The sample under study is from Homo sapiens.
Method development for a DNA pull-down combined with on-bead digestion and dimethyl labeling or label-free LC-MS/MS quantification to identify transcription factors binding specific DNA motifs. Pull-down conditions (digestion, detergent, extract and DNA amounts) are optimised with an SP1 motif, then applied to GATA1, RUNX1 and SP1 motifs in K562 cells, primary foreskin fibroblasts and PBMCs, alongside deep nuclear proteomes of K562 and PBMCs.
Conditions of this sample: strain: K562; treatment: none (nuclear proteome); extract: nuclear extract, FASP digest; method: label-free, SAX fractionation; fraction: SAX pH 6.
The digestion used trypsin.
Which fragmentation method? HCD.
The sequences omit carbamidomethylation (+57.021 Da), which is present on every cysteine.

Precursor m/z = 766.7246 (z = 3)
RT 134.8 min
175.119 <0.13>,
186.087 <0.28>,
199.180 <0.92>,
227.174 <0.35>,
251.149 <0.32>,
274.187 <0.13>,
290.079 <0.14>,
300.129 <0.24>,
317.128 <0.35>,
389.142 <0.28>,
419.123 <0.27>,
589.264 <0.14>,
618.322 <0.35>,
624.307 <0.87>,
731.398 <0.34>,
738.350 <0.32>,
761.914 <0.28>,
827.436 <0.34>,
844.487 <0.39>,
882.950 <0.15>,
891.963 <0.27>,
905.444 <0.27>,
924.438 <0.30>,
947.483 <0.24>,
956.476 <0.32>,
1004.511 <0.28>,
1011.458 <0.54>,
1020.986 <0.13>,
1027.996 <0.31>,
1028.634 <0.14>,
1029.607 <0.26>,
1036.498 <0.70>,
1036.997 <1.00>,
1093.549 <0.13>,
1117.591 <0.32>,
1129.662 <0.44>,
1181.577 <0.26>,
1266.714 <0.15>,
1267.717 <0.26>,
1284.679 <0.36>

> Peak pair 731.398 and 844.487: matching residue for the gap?
Peak-to-peak difference 113.089; matches leucine or isoleucine (L/I), residue mass 113.084.

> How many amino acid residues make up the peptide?
The peptide has 20 residues.

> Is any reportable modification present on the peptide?
Negative.

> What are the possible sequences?
ILCEEMGAQHTALLLNTEVR
Posterior probability: 0.99

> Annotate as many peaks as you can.
y18^2 13C at 1036.997, a2 at 199.180, y18^2 at 1036.498, y10 at 1129.662, y7 at 844.487, y5 at 618.322, b2 at 227.174, y6 at 731.398, y15^2 at 827.436, y17^2 at 956.476, y18-NH3^2 at 1027.996, y14^2 at 761.914, internal-CEE at 419.123, y16^2 at 891.963, y17-H2O^2 at 947.483, y16-H2O^2 at 882.950, y11 at 1266.714, internal-CE at 290.079, y1 at 175.119, y2 at 274.187

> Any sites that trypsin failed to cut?
The peptide contains none.

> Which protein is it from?
Zinc finger BED domain-containing protein 5 (ZBED5, Q49AG3), residues 414 to 433.